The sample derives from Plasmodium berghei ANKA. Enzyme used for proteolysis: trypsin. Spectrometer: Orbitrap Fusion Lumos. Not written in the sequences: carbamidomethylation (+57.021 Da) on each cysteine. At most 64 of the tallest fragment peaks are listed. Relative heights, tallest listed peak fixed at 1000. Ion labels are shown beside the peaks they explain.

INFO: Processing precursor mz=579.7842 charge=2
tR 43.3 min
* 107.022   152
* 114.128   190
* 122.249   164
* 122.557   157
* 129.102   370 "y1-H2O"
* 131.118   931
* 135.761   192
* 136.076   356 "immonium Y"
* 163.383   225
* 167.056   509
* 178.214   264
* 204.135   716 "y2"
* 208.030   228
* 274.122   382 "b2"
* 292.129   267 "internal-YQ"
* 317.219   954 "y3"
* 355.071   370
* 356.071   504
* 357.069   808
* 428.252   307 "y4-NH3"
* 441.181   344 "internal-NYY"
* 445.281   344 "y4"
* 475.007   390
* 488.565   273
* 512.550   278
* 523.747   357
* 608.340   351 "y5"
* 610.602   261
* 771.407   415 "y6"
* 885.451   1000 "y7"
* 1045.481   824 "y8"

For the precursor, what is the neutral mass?
First m/z − 1.00728, then × 2: 1157.554 Da.

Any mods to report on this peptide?
The answer is no.

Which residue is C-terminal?
The residue is lysine (K).

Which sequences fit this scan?
ICNYYQIGK (high, 99%)

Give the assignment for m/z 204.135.
The ion y2 accounts for m/z 204.135: the last 2 residues (GK), charge 1+.

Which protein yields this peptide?
HTH OST-type domain-containing protein (PBANKA_1115200, A0A509AM20), residues 1003 to 1011.

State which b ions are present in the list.
b2.

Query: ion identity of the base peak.
Peak m/z 885.451 -> y7: the last 7 residues (NYYQIGK), charge 1+.